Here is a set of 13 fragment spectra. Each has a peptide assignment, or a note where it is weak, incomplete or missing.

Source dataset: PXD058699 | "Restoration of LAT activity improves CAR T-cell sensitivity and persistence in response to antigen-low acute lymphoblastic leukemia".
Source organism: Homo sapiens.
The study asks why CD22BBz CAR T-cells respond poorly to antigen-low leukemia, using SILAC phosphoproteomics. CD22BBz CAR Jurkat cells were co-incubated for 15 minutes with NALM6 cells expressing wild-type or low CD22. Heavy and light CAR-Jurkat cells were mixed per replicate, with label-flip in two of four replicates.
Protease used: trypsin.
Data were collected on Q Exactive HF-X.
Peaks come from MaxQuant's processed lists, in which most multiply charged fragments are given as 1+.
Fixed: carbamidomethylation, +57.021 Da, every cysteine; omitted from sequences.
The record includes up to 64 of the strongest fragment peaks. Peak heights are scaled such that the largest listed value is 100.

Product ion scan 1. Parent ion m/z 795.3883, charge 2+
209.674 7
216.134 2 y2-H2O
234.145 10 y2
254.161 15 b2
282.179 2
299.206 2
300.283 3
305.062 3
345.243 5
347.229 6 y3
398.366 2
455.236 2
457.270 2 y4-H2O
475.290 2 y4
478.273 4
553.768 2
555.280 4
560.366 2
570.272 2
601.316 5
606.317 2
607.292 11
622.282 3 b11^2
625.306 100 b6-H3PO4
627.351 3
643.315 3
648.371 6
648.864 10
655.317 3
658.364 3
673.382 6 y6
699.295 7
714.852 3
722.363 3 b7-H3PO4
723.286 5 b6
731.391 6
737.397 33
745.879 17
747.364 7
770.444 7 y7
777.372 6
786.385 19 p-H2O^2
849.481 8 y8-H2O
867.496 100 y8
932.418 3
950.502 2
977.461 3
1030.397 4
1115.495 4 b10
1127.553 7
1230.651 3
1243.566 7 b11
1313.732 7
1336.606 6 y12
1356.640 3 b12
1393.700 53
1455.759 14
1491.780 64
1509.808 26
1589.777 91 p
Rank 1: RPS[Phospho]NSTPPPTQLSK
P(correct): 45%
Could also be: RPSNST[Phospho]PPPTQLSK, probability 35%; RPSNS[Phospho]TPPPTQLSK, probability 15%
Same sequence; the site is what is uncertain.
Observed mass: 1588.762 Da

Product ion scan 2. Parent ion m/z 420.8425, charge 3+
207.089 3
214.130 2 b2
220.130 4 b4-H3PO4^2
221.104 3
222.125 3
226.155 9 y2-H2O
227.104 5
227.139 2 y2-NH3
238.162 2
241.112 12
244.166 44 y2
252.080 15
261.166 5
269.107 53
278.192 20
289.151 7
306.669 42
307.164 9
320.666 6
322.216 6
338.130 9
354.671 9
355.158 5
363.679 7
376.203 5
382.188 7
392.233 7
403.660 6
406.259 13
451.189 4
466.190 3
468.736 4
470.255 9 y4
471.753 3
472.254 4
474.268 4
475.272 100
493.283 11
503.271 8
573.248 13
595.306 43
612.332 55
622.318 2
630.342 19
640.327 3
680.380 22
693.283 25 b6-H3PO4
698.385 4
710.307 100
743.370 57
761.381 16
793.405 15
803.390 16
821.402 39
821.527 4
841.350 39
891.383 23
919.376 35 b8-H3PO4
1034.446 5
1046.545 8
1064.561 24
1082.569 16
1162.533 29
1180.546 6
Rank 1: RGS[Phospho]RSS[Phospho]PEPK
P(correct): 60%
Could also be: RGSRS[Phospho]S[Phospho]PEPK, probability 15%; RGS[Phospho]RS[Phospho]SPEPK, probability 10%
Same sequence; the site is what is uncertain.
Observed mass: 1259.506 Da

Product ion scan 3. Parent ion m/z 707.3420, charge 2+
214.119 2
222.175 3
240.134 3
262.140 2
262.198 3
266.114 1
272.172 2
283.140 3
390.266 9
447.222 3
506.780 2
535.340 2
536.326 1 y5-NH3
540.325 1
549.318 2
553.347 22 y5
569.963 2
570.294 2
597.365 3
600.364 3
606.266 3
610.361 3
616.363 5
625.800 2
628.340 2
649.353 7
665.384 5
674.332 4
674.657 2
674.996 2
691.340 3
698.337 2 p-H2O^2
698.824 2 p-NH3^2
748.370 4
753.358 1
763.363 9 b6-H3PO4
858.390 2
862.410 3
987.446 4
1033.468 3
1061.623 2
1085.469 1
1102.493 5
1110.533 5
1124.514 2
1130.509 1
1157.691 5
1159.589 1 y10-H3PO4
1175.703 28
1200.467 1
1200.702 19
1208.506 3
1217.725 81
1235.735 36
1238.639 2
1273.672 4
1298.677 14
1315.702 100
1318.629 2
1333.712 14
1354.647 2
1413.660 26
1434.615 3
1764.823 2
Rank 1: RS[Phospho]LTRS[Phospho]PPAIR
P(correct): 35%
Could also be: RSLT[Phospho]RS[Phospho]PPAIR, probability 20%; something unlisted, probability 45%
Same sequence; the site is what is uncertain.
Observed mass: 1412.669 Da

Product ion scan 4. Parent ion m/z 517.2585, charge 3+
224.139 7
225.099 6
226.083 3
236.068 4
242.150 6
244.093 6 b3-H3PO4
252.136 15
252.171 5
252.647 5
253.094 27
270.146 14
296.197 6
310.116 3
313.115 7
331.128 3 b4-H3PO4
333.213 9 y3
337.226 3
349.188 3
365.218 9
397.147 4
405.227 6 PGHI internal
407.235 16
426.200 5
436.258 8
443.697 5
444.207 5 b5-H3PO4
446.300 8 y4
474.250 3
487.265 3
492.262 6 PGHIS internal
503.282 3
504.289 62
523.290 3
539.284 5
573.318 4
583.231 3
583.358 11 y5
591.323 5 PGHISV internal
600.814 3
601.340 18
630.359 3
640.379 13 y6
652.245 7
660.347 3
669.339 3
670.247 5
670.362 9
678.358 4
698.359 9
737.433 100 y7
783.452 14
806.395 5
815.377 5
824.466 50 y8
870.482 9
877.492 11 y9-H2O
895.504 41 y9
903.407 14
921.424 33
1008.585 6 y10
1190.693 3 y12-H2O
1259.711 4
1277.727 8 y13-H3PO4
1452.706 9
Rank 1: SSS[Phospho]SLLASPGHISVK
P(correct): 35%
Could also be: SSSS[Phospho]LLASPGHISVK, probability 20%; SS[Phospho]SSLLASPGHISVK, probability 20%; S[Phospho]SSSLLASPGHISVK, probability 20%
Same sequence; the site is what is uncertain.
Observed mass: 1548.754 Da

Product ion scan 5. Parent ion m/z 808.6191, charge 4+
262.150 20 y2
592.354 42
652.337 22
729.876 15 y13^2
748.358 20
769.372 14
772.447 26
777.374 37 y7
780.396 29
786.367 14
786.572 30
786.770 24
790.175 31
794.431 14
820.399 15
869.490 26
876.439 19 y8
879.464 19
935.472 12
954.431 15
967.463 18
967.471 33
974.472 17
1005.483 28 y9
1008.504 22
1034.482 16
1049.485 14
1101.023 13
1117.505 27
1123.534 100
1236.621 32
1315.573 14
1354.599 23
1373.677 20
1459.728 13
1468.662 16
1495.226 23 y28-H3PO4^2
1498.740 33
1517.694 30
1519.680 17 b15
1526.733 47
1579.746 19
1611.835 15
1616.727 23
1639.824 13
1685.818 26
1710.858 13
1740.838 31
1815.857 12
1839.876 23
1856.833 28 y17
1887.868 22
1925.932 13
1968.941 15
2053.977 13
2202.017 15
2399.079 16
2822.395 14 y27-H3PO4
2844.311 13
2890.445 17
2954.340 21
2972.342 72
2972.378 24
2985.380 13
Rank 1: GSS[Phospho]PSIRPIQGSQGSSS[Phospho]PVEKEVVEATDSR
P(correct): 25%
Could also be: GSSPS[Phospho]IRPIQGSQGSSS[Phospho]PVEKEVVEATDSR, probability 5%; GSS[Phospho]PSIRPIQGSQGS[Phospho]SSPVEKEVVEATDSR, probability 5%; GSS[Phospho]PSIRPIQGS[Phospho]QGSSSPVEKEVVEATDSR, probability 5%; something unlisted, probability 60%
Same sequence; the site is what is uncertain.
Observed mass: 3230.447 Da

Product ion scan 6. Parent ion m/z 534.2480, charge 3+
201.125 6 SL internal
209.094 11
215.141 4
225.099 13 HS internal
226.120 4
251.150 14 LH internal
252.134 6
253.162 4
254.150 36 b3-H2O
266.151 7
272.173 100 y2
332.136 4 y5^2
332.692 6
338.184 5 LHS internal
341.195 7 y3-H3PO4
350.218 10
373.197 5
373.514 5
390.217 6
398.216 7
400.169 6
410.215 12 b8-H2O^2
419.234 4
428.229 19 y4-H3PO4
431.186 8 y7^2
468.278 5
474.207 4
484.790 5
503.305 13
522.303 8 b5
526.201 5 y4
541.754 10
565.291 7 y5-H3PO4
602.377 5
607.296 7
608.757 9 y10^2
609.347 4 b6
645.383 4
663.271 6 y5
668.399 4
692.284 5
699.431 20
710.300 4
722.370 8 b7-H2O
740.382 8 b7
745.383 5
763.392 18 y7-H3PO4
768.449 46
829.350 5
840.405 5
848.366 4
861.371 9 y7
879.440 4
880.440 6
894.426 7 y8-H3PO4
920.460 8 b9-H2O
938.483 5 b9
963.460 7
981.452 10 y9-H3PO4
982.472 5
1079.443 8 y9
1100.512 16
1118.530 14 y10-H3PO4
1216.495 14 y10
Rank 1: ASLLHSMPTHSS[Phospho]PR
P(correct): 98%
Mass error: -0.4 ppm
Intensity explained: 58%
Cleavages seen: 7 of 13
Observed mass: 1599.722 Da
Residues whose order the peaks leave open: A1-L4, P8-T9, S11-S12, P13-R14

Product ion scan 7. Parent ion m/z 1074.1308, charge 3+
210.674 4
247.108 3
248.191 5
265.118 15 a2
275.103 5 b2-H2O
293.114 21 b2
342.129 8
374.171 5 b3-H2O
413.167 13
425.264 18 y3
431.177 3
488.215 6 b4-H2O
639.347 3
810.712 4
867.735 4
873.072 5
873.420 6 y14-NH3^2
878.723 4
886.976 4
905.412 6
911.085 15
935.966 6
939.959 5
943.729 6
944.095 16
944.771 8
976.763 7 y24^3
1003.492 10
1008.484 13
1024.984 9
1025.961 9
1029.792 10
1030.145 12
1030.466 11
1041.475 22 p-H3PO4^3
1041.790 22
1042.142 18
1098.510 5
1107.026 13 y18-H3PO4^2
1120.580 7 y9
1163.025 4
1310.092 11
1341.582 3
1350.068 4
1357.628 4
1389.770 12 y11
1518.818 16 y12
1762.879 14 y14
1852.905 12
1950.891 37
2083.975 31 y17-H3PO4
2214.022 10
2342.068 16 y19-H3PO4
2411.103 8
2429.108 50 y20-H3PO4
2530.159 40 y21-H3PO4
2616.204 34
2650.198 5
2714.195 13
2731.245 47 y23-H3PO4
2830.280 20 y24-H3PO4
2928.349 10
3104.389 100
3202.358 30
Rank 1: EYVNSTSEES[Phospho]HDEDEIRPVQQQDLHR
P(correct): 85%
Could also be: EYVNSTS[Phospho]EESHDEDEIRPVQQQDLHR, probability 5%
Same sequence; the site is what is uncertain.
Mass error: -1.1 ppm
Intensity explained: 41%
Cleavages seen: 6 of 25
Observed mass: 3219.371 Da
Residues whose order the peaks leave open: E1-Y2, V3-D12, E13-D14, I16-R17, P18-D23, L24-R26

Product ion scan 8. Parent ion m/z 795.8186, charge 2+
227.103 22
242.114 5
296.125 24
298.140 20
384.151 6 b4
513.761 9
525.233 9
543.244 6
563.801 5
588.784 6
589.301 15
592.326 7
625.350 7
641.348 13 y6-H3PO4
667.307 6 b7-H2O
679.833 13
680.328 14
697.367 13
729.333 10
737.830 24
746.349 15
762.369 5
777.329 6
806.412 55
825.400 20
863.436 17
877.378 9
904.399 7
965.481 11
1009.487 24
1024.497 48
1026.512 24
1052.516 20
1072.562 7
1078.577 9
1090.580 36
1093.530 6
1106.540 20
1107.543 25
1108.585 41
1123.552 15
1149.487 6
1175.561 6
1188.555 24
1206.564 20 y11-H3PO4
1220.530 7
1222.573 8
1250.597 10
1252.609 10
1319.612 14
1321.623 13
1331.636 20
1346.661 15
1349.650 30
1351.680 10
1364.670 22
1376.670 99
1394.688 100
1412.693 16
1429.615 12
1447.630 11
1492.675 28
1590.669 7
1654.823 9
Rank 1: GNDPLTSS[Phospho]PGRS[Phospho]SR
P(correct): 20%
Could also be: GNDPLTSS[Phospho]PGRSS[Phospho]R, probability 15%; GNDPLTS[Phospho]SPGRS[Phospho]SR, probability 5%; GNDPLTS[Phospho]SPGRSS[Phospho]R, probability 5%; something unlisted, probability 55%
Same sequence; the site is what is uncertain.
Observed mass: 1589.623 Da

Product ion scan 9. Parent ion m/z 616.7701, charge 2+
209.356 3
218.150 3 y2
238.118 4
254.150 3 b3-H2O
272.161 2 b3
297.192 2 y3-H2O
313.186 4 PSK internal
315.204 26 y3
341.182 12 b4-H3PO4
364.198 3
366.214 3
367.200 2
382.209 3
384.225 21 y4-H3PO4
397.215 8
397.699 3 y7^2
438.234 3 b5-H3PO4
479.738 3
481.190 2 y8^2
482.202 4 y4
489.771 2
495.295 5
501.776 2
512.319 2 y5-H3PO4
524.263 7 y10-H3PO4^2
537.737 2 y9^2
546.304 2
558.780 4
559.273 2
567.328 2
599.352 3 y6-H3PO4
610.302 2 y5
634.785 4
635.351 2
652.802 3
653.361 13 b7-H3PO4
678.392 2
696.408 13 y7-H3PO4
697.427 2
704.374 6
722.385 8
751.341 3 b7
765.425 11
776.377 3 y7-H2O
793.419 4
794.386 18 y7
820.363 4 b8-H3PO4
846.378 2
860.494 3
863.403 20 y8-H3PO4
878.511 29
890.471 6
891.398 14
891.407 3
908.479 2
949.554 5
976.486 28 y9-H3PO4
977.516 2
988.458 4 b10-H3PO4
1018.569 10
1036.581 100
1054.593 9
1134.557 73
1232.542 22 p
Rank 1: SALS[Phospho]PSKS[Phospho]PAK
P(correct): 99%
Mass error: +0.5 ppm
Intensity explained: 40%
Cleavages seen: 7 of 10
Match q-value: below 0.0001
Observed mass: 1231.526 Da
Residues whose order the peaks leave open: S1-A2, P5-S6, A10-K11

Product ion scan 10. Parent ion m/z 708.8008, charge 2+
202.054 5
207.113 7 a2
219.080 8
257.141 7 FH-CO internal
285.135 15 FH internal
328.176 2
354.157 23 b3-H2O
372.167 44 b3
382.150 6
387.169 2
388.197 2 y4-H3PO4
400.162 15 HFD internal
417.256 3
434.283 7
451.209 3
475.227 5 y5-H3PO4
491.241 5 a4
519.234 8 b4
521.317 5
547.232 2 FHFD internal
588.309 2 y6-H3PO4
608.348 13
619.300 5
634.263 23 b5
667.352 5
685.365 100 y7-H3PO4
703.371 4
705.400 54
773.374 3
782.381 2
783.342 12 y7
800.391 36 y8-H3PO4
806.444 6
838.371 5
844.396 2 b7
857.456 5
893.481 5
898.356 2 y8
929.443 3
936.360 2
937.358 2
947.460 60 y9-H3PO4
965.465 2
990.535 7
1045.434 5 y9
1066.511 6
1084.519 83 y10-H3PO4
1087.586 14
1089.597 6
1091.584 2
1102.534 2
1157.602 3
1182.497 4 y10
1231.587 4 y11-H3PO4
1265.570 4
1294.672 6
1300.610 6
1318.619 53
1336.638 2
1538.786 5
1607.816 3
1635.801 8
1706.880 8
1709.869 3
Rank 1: SFHFDPLSS[Phospho]GSR
P(correct): 45%
Could also be: SFHFDPLSSGS[Phospho]R, probability 25%; SFHFDPLS[Phospho]SGSR, probability 25%
Same sequence; the site is what is uncertain.
Observed mass: 1415.587 Da

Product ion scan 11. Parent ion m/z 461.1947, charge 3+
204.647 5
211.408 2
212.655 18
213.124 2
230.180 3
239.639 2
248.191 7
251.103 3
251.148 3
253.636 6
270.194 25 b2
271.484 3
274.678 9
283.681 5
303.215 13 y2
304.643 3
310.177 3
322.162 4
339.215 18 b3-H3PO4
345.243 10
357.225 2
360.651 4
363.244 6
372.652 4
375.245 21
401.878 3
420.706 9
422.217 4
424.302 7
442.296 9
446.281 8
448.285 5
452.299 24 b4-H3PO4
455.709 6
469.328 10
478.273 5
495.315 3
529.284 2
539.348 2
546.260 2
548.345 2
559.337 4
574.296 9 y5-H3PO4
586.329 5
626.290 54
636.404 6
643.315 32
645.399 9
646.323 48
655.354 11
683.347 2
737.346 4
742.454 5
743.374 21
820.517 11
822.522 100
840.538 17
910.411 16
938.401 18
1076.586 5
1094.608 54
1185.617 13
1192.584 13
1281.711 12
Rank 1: RIS[Phospho]ICS[Phospho]SDKR
P(correct): 40%
Could also be: RIS[Phospho]ICSS[Phospho]DKR, probability 40%; RISICS[Phospho]S[Phospho]DKR, probability 5%
Same sequence; the site is what is uncertain.
Observed mass: 1380.562 Da

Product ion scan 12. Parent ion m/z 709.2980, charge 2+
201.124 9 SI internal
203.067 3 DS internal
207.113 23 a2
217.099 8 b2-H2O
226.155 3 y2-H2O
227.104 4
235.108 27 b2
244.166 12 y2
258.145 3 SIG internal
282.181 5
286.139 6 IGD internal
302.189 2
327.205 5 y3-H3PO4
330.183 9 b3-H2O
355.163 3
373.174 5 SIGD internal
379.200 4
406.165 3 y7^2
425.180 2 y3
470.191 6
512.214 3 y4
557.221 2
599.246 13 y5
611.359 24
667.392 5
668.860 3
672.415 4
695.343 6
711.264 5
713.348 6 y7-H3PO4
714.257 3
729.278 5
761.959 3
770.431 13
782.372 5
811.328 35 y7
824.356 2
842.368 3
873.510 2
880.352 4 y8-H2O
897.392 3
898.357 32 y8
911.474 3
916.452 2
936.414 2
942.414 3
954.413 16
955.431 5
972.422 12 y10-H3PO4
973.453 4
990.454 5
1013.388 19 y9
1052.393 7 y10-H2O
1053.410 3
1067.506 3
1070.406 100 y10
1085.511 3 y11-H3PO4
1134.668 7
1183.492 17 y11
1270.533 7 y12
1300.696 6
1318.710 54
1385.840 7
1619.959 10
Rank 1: FSIGDSPDSST[Phospho]PK
P(correct): 98%
Mass error: +0.3 ppm
Intensity explained: 61%
Cleavages seen: 10 of 12
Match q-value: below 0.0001
Observed mass: 1416.581 Da
Residues whose order the peaks leave open: P7-D8, P12-K13

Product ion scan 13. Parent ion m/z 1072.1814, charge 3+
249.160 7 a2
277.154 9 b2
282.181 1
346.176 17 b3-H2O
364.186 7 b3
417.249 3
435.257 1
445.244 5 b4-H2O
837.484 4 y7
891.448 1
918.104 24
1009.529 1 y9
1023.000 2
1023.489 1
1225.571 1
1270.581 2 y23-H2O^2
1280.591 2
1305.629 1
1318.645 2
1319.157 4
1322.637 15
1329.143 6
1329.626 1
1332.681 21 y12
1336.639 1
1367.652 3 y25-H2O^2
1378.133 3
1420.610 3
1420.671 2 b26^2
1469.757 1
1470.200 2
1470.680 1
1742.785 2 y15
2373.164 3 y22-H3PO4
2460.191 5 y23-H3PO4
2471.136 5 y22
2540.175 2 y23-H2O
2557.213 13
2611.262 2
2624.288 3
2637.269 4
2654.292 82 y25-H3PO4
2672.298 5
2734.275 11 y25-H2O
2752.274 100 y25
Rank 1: YLSVPPSPNISTSESRS[Phospho]PPEGDTTLFLSR
P(correct): 50%
Could also be: YLSVPPS[Phospho]PNISTSESRSPPEGDTTLFLSR, probability 10%; YLSVPPSPNISTSES[Phospho]RSPPEGDTTLFLSR, probability 10%; YLSVPPSPNIS[Phospho]TSESRSPPEGDTTLFLSR, probability 5%; something unlisted, probability 25%
Same sequence; the site is what is uncertain.
Observed mass: 3213.522 Da